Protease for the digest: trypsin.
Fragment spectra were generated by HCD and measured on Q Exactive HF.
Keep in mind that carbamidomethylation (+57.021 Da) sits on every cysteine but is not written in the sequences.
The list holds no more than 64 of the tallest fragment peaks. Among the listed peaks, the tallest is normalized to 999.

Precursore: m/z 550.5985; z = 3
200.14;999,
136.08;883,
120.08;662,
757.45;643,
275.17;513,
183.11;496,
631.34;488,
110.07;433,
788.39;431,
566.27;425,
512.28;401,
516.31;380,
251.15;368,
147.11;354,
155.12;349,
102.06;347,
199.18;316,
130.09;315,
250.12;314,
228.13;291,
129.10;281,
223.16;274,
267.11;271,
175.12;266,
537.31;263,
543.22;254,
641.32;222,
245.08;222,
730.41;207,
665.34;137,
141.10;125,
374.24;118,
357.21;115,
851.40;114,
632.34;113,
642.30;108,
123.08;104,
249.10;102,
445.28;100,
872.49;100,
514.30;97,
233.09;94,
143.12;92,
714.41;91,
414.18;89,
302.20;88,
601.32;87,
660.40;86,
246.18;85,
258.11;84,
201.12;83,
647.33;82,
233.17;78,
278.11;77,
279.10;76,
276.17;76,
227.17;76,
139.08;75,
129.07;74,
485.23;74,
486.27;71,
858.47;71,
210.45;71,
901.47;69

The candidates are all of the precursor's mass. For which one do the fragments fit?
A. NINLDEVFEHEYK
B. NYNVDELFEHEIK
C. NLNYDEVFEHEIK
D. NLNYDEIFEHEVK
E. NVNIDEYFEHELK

Option D.

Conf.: 99%
Annotation: 147.11: y(1) +K; 246.18: y(2) +V; 512.28: y(4) +HE; 641.32: y(5) +E; 788.39: y(6) +F; 901.47: y(7) +I; 228.13: b(2) +NL; 129.10: y(1)-H2O; 130.09: y(1)-NH3; 357.21: y(3)-H2O; 200.14: a(2); 543.22: internal-FEHE; 102.06: imm E; 110.07: imm H; 120.08: imm F; 136.08: imm Y